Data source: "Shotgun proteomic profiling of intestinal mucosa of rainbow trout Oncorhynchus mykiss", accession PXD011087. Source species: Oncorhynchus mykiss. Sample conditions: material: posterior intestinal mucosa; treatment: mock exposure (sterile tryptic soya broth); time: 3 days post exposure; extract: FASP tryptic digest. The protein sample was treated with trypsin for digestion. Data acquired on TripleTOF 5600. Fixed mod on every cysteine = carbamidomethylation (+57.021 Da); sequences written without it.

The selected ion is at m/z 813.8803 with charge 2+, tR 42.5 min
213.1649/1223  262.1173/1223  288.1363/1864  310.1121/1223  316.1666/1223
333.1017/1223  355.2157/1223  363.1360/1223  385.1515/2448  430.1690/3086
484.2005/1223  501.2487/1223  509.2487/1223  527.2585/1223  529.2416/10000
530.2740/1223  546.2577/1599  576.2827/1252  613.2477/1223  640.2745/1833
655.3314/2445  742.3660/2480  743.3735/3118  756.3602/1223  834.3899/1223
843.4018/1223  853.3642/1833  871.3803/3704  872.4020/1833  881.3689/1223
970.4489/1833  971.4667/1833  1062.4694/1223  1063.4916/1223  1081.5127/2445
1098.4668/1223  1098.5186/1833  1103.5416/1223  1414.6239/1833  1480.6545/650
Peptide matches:
* [Gln->pyro-Glu]-QGFNVQVESGAGDHAK, good
PTMs: cyclisation to pyroglutamate on the N-terminus
Molecular formula: C69H103N21O25
Calculated monoisotopic mass: 1625.7434 Da
Error: +1.6 ppm
Matched intensity: 48%
Cleavages seen: 7 of 15
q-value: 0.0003
Peaks accounted for:
262.1173: int FN
288.1363: a3
310.1121: int GDH
355.2157: y3
430.1690: b4
501.2487: a5
509.2487: y5-18
527.2585: y5
529.2416: b5
640.2745: b6-17
756.3602: b7
853.3642: y9-18
871.3803: y9
970.4489: y10
1098.5186: y11
1480.6545: b15